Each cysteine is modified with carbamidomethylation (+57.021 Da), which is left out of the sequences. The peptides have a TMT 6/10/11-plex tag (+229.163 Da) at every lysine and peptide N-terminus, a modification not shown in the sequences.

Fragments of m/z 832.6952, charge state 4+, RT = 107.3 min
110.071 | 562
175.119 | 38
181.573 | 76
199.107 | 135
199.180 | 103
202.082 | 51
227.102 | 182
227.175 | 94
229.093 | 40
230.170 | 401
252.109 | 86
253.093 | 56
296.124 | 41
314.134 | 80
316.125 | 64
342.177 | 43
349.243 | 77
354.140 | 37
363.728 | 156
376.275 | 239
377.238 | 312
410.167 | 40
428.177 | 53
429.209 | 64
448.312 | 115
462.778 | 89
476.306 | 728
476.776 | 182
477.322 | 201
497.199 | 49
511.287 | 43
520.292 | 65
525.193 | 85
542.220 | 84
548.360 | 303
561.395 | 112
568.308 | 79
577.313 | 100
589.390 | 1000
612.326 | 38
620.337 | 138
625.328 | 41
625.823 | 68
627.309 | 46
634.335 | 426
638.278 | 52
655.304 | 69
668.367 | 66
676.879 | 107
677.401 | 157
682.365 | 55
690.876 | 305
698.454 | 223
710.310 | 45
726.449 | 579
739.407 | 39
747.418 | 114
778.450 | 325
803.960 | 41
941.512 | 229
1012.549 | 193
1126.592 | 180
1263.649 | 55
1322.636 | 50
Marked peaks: 376.275 y1 | 477.322 y2 | 548.360 y3 | 677.401 y4 | 778.450 y5 | 941.512 y6 | 1012.549 y7 | 1126.592 y8 | 1263.649 y9 | 377.238 b1 | 476.306 b2 | 589.390 b3 | 726.449 b4 | 363.728 b4++ | 476.776 b6++ | 520.292 b7++ | 577.313 b8++ | 634.335 b9++ | 690.876 b10++ | 747.418 b11++ | 803.960 b12++ | 511.287 b7-H2O++ | 568.308 b8-H2O++ | 625.328 b9-H2O++ | 625.823 b9-NH3++ | 682.365 b10-NH3++ | 349.243 a1 | 448.312 a2 | 561.395 a3 | 698.454 a4 | 199.107 int. PE-CO | 199.180 int. LI-CO | 202.082 int. SN | 227.102 int. PE | 227.175 int. LI | 229.093 int. NN | 252.109 int. HN | 253.093 int. DH | 296.124 int. PES-H2O | 314.134 int. PES | 316.125 int. SNN | 342.177 int. NNL | 354.140 int. TDH | 428.177 int. PESN | 429.209 int. SNNL | 542.220 int. PESNN | 655.304 int. PESNNL | 110.071 imm. H | 230.170 tag ion
Possible identities: {"FVIHPESNNLIIIETDHNAYTEATK": "99%"}
Modified residues: only the fixed ones
Chemical formula: C144[13C]8H237N35[15N]2O46
Monoisotopic mass: 3326.7553 Da
Residues whose order the peaks leave open: P5-E6, I13-D16

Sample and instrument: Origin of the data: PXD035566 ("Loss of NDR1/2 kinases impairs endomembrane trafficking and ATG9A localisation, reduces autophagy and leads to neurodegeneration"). Sample from Mus musculus. Sample details: strain: C57BL/6J background; material: hippocampus; time: postnatal day 20; extract: total proteome (phospho-enrichment flow-through), high-pH reversed-phase fraction; tmt mix: 5 control and 5 Ndr1/2 double knockout hippocampi; fraction: high-pH fraction 4. Protease for the digest: trypsin. The mass spectrometer used was Orbitrap Eclipse, with HCD as the fragmentation method.